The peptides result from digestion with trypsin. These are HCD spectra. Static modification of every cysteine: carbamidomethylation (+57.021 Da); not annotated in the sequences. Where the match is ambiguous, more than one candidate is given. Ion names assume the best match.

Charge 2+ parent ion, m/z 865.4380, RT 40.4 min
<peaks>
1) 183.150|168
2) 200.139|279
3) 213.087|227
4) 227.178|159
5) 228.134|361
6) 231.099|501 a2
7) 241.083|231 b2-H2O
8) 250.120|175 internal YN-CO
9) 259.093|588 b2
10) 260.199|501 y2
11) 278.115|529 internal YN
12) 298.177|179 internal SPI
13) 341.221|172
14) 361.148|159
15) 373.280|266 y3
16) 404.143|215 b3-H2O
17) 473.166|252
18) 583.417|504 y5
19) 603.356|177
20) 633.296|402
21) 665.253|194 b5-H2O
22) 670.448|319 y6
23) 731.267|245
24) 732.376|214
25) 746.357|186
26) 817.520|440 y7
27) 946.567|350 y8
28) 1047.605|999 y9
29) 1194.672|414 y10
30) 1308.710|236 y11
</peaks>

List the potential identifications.
EEYNFTEFSPIILK [very high, 99%]

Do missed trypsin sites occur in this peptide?
No missed cleavages.

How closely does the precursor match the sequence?
Theoretical m/z = 865.4378, thus error = +0.2 ppm.

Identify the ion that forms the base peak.
The signal at m/z 1047.605 corresponds to y9, namely the last 9 residues (TEFSPIILK), charge 1+.